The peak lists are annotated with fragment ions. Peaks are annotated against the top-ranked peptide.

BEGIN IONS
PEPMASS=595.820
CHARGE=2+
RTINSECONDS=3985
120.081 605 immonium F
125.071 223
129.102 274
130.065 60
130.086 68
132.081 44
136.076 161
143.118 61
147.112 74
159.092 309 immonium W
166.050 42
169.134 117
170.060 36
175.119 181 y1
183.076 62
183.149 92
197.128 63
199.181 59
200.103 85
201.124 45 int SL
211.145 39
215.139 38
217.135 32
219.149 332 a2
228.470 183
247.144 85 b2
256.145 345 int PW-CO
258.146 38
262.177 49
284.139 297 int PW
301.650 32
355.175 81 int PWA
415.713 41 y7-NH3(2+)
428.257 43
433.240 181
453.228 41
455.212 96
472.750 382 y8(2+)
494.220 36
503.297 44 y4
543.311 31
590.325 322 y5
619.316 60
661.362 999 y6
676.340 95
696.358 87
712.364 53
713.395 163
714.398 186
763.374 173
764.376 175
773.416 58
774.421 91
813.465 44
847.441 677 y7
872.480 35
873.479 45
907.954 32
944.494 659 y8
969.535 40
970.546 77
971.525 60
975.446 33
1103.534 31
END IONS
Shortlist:
1. VFPWASSLQR, near certain
Mods: none
Explained intensity: 58%
Bonds covered: 6 of 9
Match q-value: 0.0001
Source protein: Ras-responsive element-binding protein 1 (RREB1, Q92766)
Organism: Homo sapiens
Measured neutral mass: 1189.625 Da
Residues the ladder does not order: V1-F2, S7-Q9
Looks chimeric with: RTGAIVDVPVGEELLGR/3 at m/z 594.34, with b7 713.395, y7 773.416, y8 872.480, y9 969.535

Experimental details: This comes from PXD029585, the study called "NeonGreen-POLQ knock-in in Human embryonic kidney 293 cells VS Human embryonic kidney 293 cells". The origin of the sample is Homo sapiens. Sample details: strain: HEK-293T; material: nuclear extract; extract: mNeonGreen-Trap immunoprecipitation. The protease here was trypsin. Note that the data were acquired on Orbitrap Exploris 480 with HCD fragmentation.